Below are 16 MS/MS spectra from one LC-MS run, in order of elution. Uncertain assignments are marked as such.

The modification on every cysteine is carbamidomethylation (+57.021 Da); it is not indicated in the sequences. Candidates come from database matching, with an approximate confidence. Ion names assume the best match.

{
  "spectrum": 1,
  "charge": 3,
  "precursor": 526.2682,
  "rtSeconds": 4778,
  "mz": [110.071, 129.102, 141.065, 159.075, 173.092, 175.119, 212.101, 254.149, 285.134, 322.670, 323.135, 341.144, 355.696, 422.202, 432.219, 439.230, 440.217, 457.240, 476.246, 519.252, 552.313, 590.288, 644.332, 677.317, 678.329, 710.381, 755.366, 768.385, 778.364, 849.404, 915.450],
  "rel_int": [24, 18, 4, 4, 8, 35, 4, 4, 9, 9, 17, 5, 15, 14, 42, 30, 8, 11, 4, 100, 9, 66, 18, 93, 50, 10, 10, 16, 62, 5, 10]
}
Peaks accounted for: 141.065 internal GT-H2O | 159.075 internal GT | 173.092 internal AT | 175.119 y(1) | 341.144 b(4)-NH3 | 432.219 y(4) | 439.230 b(5)-H2O | 440.217 b(5)-NH3 | 457.240 b(5) | 519.252 y(5) | 552.313 b(6)-H2O | 590.288 y(6) | 677.317 y(7) | 710.381 b(8)-H2O | 778.364 y(8) | 849.404 y(9)
Top hit: QGATVIGTATSASGAER (prob. 0.99)
Modifications: none
Monoisotopic mass: 1575.7853 Da
Error: -1.6 ppm
Explained intensity: 69%
Backbone bonds with an ion: 8 of 16
Protein match: 3-oxoacyl-[acyl-carrier-protein] reductase (fabG, Q88LL6)

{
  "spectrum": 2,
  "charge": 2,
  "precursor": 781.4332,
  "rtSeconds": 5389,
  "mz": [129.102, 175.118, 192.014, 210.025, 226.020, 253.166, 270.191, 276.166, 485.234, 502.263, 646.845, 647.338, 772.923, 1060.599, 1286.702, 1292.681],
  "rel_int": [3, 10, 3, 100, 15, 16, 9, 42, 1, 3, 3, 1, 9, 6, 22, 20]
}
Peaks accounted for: 175.118 y(1) | 253.166 b(2)-NH3 | 270.191 b(2) | 276.166 y(2) | 485.234 y(4)-NH3 | 502.263 y(4) | 646.845 y(11)²⁺ | 772.923 precursor-NH3²⁺ | 1060.599 b(9) | 1286.702 b(11) | 1292.681 y(11)
Top hit: IRPAHICLVPETR (prob. 0.90)
Modifications: only the fixed ones
Monoisotopic mass: 1560.8559 Da
Error: -2.6 ppm
Explained intensity: 54%
Backbone bonds with an ion: 4 of 12
Protein match: Pyridoxine 5'-phosphate synthase (pdxJ, Q88MY2)

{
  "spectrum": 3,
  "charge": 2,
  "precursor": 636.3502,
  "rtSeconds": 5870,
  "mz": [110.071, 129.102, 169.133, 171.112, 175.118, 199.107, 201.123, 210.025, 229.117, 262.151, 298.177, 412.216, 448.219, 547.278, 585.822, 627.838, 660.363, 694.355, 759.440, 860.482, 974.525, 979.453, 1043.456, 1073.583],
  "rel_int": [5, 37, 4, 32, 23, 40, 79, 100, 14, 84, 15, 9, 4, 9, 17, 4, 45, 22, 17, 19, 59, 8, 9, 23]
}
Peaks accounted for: 171.112 a(2) | 175.118 y(1) | 199.107 b(2) | 201.123 internal TV | 262.151 y(2) | 298.177 b(3) | 412.216 b(4) | 448.219 y(4) | 547.278 y(5) | 585.822 y(11)²⁺ | 627.838 precursor-NH3²⁺ | 660.363 y(6) | 759.440 y(7) | 860.482 y(8) | 974.525 y(9) | 1073.583 y(10)
Top hit: TPVNTVLVADSR (prob. 0.99)
Modifications: none
Monoisotopic mass: 1270.6881 Da
Error: -1.8 ppm
Explained intensity: 71%
Backbone bonds with an ion: 10 of 11
Protein match: ATP-dependent DNA helicase RecG (recG, Q88C73)

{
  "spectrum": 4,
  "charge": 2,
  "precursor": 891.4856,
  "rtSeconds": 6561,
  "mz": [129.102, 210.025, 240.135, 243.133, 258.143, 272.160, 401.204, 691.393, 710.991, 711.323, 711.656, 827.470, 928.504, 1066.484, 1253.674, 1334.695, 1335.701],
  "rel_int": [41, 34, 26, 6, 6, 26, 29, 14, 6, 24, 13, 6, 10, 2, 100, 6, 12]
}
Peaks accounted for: 129.102 y(1)-H2O | 240.135 internal EK-H2O | 243.133 internal LE | 258.143 internal EK | 272.160 b(3) | 401.204 b(4) | 691.393 y(13)²⁺ | 827.470 y(8) | 928.504 y(9) | 1253.674 y(12)
Top hit: SALEKPLDTPEAQAALK (prob. 0.90)
Modifications: none
Monoisotopic mass: 1780.9571 Da
Error: -0.2 ppm
Explained intensity: 73%
Backbone bonds with an ion: 5 of 16
Protein match: Flagellar hook-associated protein FlgL (flgL, Q88ES3)

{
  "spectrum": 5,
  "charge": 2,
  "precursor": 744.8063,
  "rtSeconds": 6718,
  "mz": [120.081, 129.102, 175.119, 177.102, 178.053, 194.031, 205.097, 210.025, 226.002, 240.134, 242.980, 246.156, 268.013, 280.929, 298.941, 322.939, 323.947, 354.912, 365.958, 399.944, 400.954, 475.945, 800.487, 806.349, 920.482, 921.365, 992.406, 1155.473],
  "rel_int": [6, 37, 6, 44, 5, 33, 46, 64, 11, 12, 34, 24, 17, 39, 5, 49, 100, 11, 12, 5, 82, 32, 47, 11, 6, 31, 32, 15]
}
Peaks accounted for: 120.081 immonium F | 175.119 y(1) | 177.102 a(2) | 205.097 b(2) | 246.156 y(2) | 806.349 y(7) | 921.365 y(8) | 992.406 y(9) | 1155.473 y(10)
Top hit: GFEYADCAVDDAR (prob. 0.99)
Modifications: only the fixed ones
Monoisotopic mass: 1487.5987 Da
Error: -0.4 ppm
Explained intensity: 26%
Backbone bonds with an ion: 7 of 12
Protein match: Glycerol-3-phosphate dehydrogenase (glpD, Q88NY0)

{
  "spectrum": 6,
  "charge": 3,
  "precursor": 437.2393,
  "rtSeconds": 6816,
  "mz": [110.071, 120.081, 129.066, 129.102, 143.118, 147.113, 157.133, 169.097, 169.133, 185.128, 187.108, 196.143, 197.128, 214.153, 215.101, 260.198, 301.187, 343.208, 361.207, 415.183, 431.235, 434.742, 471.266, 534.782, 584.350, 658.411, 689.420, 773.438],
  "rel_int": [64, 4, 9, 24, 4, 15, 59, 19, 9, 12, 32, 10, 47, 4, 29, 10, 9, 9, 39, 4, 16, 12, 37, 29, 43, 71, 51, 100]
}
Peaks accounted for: 110.071 immonium H | 120.081 immonium F | 214.153 a(2) | 343.208 y(3) | 361.207 y(6)²⁺ | 431.235 precursor-H2O³⁺ | 434.742 y(7)²⁺ | 471.266 y(4) | 534.782 y(9)²⁺ | 584.350 y(5)
Top hit: QIAEFHLQAPR (prob. 0.99)
Modifications: none
Monoisotopic mass: 1308.6939 Da
Error: +1.7 ppm
Explained intensity: 33%
Backbone bonds with an ion: 6 of 10
Protein match: Aminoglycoside phosphotransferase domain-containing protein (PP_4684, Q88DY4)

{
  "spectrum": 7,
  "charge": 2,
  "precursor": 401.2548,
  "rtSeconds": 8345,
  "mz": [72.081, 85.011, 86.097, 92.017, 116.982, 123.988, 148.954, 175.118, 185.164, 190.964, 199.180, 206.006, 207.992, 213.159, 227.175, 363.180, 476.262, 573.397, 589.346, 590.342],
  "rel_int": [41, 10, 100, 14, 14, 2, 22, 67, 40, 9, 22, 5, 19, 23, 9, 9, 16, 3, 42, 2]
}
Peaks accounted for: 72.081 immonium V | 86.097 immonium L/I | 175.118 y(1) | 185.164 a(2) | 199.180 internal LL-CO | 213.159 b(2) | 227.175 internal LL | 363.180 y(3) | 476.262 y(4) | 589.346 y(5)
Top hit: VLLLGMR (prob. 0.95)
Modifications: none
Monoisotopic mass: 800.4942 Da
Error: +1.0 ppm
Explained intensity: 78%
Backbone bonds with an ion: 4 of 6
Protein match: Acyl-CoA thioesterase I/protease I/lysophospholipase L1 (tesA, Q88KH2)

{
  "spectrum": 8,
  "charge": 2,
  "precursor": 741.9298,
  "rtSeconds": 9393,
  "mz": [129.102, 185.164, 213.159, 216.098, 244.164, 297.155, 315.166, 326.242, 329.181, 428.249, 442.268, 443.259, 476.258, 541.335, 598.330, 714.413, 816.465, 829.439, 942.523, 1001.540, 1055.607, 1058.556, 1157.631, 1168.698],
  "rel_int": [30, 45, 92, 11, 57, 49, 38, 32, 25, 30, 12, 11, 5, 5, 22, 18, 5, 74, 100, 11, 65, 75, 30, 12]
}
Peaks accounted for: 129.102 y(1)-H2O | 216.098 internal SQ | 244.164 y(2) | 297.155 b(3)-H2O | 315.166 b(3) | 329.181 internal SQL | 428.249 b(4) | 442.268 internal SQLL | 443.259 y(4) | 541.335 b(5) | 714.413 y(7) | 829.439 y(8) | 942.523 y(9) | 1055.607 y(10) | 1168.698 y(11)
Top hit: VSQLLIDSALAQPK (prob. 0.99)
Modifications: none
Monoisotopic mass: 1481.8453 Da
Error: -0.2 ppm
Explained intensity: 63%
Backbone bonds with an ion: 7 of 13
Protein match: N-acetylmuramate/N-acetylglucosamine kinase (amgK, Q88QT3)

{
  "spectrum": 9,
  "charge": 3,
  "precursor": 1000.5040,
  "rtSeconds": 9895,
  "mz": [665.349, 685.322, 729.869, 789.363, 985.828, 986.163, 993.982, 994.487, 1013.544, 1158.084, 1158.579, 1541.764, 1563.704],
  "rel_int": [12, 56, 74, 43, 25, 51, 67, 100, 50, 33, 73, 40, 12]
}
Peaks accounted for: 665.349 b(12)²⁺ | 685.322 b(7) | 729.869 b(13)²⁺ | 993.982 b(18)²⁺ | 994.487 precursor-H2O³⁺ | 1013.544 y(9) | 1158.084 y(20)²⁺ | 1158.579 y(20)²⁺ isotope | 1541.764 y(14)
Top hit: TGRSPADRFIVEEPSTQDAISWGPINR (prob. 0.60) / other (prob. 0.40)

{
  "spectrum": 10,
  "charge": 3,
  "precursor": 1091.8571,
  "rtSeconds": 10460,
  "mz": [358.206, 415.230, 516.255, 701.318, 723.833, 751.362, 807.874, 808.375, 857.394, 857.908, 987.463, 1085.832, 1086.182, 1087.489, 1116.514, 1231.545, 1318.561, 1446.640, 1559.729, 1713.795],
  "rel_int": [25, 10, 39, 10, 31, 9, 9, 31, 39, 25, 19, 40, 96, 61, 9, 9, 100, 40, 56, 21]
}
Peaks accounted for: 358.206 y(4) | 415.230 y(5) | 516.255 b(4) | 701.318 b(11)²⁺ | 723.833 y(14)²⁺ | 807.874 b(13)²⁺ | 808.375 b(13)²⁺ isotope | 857.394 b(14)²⁺ | 987.463 y(10) | 1085.832 precursor-NH3³⁺ | 1087.489 b(9) | 1116.514 y(11) | 1231.545 y(12) | 1318.561 y(13) | 1446.640 y(14) | 1559.729 y(15) | 1713.795 b(14)
Top hit: FRPDAAQWDWQVNVIKSDELNANCGPGGK via the M+1 peak (prob. 0.85) / other (prob. 0.15)
Modifications: only the fixed ones
Monoisotopic mass: 3271.5469 Da
Explained intensity: 81%
Backbone bonds with an ion: 12 of 28

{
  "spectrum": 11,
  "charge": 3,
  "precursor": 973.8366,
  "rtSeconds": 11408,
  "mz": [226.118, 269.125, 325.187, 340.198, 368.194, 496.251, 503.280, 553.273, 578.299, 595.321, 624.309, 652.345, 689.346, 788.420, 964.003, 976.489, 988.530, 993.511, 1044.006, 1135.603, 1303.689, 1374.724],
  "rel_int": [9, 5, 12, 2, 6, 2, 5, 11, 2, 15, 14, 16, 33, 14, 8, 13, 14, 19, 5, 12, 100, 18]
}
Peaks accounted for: 226.118 internal PQ | 269.125 b(3) | 325.187 internal PVQ | 340.198 a(4) | 368.194 b(4) | 496.251 b(5) | 503.280 y(5) | 553.273 internal PQAGAQ | 578.299 b(6)-NH3 | 595.321 b(6) | 652.345 y(13)²⁺ | 689.346 y(7) | 788.420 y(8) | 964.003 y(20)²⁺ | 976.489 b(10)-NH3 | 988.530 y(10) | 993.511 b(10) | 1135.603 y(11) | 1303.689 y(13) | 1374.724 y(14)
Top hit: GNPVQVNGNLPQAGAQAPAFSLVGEGLADK (prob. 0.90)
Modifications: none
Monoisotopic mass: 2918.4886 Da
Error: -0.2 ppm
Explained intensity: 94%
Backbone bonds with an ion: 12 of 29
Protein match: Thiol peroxidase (tpx, Q88GY0)

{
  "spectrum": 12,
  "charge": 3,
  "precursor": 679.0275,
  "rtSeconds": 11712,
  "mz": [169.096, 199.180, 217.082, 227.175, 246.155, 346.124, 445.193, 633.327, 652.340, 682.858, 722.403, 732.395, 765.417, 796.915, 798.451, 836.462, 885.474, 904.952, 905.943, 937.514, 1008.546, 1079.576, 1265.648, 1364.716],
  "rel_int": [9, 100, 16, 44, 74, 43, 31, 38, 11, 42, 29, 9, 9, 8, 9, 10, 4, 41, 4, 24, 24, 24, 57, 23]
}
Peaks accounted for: 199.180 a(2) | 217.082 internal TD | 227.175 b(2) | 246.155 y(2) | 346.124 internal TDE | 445.193 internal TDEV | 633.327 y(12)²⁺ | 652.340 y(5) | 682.858 y(13)²⁺ | 732.395 y(14)²⁺ | 765.417 y(6) | 796.915 y(15)²⁺ | 836.462 y(7) | 904.952 y(17)²⁺ | 937.514 y(8) | 1008.546 y(9) | 1079.576 y(10) | 1265.648 y(12) | 1364.716 y(13)
Top hit: ILTDEVVGEAATALYKDAR (prob. 0.99)
Modifications: none
Monoisotopic mass: 2034.0633 Da
Error: -1.3 ppm
Explained intensity: 92%
Backbone bonds with an ion: 12 of 18
Protein match: Methionine synthase (metH, Q88KB5)

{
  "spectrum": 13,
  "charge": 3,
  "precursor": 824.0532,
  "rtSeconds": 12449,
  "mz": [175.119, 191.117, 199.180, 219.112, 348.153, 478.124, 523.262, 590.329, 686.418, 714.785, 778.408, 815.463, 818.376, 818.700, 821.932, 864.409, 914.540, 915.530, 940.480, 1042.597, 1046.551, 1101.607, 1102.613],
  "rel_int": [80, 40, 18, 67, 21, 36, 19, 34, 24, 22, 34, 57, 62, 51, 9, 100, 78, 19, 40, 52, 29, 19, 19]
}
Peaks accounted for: 175.119 y(1) | 478.124 b(4) | 590.329 y(10)²⁺ | 686.418 y(6) | 714.785 b(12)²⁺ | 815.463 y(7) | 818.376 precursor-NH3³⁺ | 914.540 y(8) | 940.480 y(16)²⁺ | 1042.597 y(9)
Top hit: CDSDITHSPMFHQVEGLLIDR (prob. 0.90)
Modifications: only the fixed ones
Monoisotopic mass: 2469.1417 Da
Error: -1.6 ppm
Explained intensity: 52%
Backbone bonds with an ion: 8 of 20
Protein match: Phenylalanine--tRNA ligase alpha subunit (pheS, Q88K23)

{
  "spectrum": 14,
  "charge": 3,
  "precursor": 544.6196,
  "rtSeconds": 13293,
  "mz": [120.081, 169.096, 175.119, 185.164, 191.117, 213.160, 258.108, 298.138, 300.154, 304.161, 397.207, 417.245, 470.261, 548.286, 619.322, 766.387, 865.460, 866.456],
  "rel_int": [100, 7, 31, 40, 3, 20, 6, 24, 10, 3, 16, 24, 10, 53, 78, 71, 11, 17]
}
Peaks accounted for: 120.081 immonium F | 169.096 internal AP | 175.119 y(1) | 185.164 a(2) | 213.160 b(2) | 258.108 internal GEA | 298.138 internal EAP | 300.154 internal LGE | 304.161 y(2) | 397.207 internal PAEV | 417.245 y(3) | 470.261 b(5) | 548.286 y(4) | 619.322 y(5) | 766.387 y(6) | 865.460 y(7) | 866.456 b(9)
Top hit: VLGEAPAEVFAMIER (prob. 0.99)
Modifications: none
Monoisotopic mass: 1630.8389 Da
Error: -1.2 ppm
Explained intensity: 99%
Backbone bonds with an ion: 9 of 14
Protein match: L-pipecolate oxidase (amaA, Q88CC4)

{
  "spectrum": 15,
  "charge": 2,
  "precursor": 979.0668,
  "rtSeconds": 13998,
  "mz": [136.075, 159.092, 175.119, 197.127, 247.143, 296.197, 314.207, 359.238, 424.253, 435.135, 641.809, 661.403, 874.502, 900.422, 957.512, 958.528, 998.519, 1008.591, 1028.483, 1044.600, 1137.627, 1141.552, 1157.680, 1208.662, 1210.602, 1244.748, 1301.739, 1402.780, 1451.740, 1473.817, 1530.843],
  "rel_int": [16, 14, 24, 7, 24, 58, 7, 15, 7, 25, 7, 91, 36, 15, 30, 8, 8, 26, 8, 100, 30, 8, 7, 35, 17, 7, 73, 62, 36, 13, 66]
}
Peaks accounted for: 175.119 y(1) | 197.127 b(2)-H2O | 296.197 b(3)-H2O | 314.207 b(3) | 359.238 y(3) | 874.502 y(8) | 1044.600 y(10) | 1157.680 y(11) | 1301.739 y(13) | 1402.780 y(14) | 1473.817 y(15) | 1530.843 y(16)
Top hit: ITVLGATGSIGLSTLDVIAR (prob. 0.99)
Modifications: none
Monoisotopic mass: 1956.1255 Da
Error: -3.3 ppm
Explained intensity: 53%
Backbone bonds with an ion: 10 of 19
Protein match: 1-deoxy-D-xylulose 5-phosphate reductoisomerase (dxr, Q88MH4)

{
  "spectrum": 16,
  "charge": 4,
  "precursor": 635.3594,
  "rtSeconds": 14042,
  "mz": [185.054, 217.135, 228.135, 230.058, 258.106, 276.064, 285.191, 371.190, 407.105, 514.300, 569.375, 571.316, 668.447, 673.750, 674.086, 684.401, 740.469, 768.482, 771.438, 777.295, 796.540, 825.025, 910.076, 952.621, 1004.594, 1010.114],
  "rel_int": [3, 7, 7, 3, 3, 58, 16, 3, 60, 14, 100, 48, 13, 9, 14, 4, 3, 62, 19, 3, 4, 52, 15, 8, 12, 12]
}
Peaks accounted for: 228.135 internal GAV | 258.106 internal AEG | 276.064 b(2) | 285.191 y(5)²⁺ | 371.190 internal IAEG | 407.105 b(3) | 569.375 y(5) | 668.447 y(6) | 673.750 y(20)³⁺ | 674.086 y(20)³⁺ isotope | 768.482 y(15)²⁺ | 777.295 b(7) | 796.540 y(7) | 825.025 y(16)²⁺ | 910.076 y(18)²⁺ | 952.621 y(9) | 1010.114 y(20)²⁺
Top hit: CDMIAEGIIGAVKEVGVKVPVVVR (prob. 0.90)
Modifications: only the fixed ones
Monoisotopic mass: 2537.4073 Da
Error: +0.5 ppm
Explained intensity: 79%
Backbone bonds with an ion: 11 of 23
Protein match: Succinate--CoA ligase [ADP-forming] subunit beta (sucC, Q88FB2)

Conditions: This one is from Pseudomonas putida KT2440. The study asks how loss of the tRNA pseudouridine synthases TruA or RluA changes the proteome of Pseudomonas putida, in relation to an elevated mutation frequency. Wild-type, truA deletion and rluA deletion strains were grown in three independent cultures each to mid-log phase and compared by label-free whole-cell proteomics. Recorded for this sample: strain: PaW85 (KT2440 isogenic); material: whole cells; genotype: rluA deletion; medium: M9 glucose + casamino acids; time: mid-log phase. The digesting enzyme was trypsin. Spectrometer: LTQ Orbitrap XL.